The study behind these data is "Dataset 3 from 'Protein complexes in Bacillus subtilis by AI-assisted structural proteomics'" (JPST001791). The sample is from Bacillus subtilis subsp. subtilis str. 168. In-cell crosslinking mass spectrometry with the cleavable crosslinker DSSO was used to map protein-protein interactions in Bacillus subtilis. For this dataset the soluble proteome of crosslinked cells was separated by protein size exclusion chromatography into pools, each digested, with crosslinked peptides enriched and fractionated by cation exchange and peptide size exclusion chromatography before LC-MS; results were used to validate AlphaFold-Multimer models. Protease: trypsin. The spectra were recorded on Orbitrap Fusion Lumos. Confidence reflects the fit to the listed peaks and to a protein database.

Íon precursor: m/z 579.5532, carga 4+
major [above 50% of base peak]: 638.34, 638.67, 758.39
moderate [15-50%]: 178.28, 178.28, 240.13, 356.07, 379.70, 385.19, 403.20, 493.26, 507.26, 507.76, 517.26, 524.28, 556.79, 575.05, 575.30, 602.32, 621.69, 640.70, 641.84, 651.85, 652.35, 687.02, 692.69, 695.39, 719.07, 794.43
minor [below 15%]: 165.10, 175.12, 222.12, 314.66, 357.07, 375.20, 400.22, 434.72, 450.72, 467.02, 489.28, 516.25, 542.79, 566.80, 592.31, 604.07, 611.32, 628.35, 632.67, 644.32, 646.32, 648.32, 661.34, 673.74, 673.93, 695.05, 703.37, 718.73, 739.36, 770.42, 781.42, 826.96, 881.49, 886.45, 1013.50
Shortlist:
1. (-17.03)-QKYPDREIVAVFQPHTFTR, probability 0.99
PTMs: cyclisation to pyroglutamate on the N-terminus | Chemical formula: C107H159N29O29 | Share of listed intensity explained: 63% | Backbone bonds with an ion: 12 of 18 | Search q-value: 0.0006 | Species: Bacillus subtilis
Matched peaks:
ion	m/z
y1 +R	175.12
y4 +TFT	524.28
y5 +H	661.34
y6 +P	758.39
y6++	379.70
y7 +Q	886.45
y8++ +F	517.26
y9++ +V	566.80
y10++ +A	602.32
y11++ +V	651.85
y16+++	638.34
y17+++ +Y	692.69
b2 +(-17.03)-QK	240.13
b3 +Y	403.20
b7++	450.72
b8 +I	1013.50
b8++	507.26
b9++ +V	556.79
b10++ +A	592.31
b11++ +V	641.84
y5-NH3	644.32
y7-H2O++	434.72
b2-H2O	222.12
b3-H2O	385.19
a3	375.20
precursor-H2O++++	575.05
precursor-NH3++++	575.30
int(PDREI)	611.32
b8++ isotope	507.76
y16+++ isotope	638.67
y11++ isotope	652.35